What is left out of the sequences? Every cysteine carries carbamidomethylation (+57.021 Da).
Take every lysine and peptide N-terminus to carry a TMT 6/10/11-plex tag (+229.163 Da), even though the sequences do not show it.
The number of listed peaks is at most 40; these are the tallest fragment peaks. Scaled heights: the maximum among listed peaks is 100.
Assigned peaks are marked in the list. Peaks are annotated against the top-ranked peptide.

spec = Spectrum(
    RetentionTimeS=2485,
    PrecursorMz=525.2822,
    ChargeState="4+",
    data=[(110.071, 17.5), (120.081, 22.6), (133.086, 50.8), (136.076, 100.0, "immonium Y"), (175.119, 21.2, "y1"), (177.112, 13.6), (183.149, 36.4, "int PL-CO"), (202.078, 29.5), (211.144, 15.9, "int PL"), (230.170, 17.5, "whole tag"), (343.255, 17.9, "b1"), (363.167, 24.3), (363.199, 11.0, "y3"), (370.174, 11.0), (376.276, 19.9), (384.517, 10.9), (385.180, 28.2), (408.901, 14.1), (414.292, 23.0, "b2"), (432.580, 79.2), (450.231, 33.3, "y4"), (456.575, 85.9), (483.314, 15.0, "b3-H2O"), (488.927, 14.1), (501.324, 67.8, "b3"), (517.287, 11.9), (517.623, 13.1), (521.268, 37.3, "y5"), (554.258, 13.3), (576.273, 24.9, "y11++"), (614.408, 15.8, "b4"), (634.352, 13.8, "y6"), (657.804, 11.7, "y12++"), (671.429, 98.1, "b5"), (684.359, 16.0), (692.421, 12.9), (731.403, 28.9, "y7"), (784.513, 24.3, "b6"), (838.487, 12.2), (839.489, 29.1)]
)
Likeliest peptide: IASLGIYPAVDPLASTSR and a calcium ion in place of two protons (+37.947 Da), position not fixed by the fragments
Confidence: 0.90
Competing matches: none in contention
Precursor neutral mass: 2097.100 Da

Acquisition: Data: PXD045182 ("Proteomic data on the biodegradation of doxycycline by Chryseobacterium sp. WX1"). This one is from Chryseobacterium sp. P567. Recorded for this sample: strain: WX1; material: cells; time: 24 h; medium: doxycycline degradation medium. Proteins were digested with trypsin. Instrument and fragmentation method: Orbitrap Exploris 480, HCD.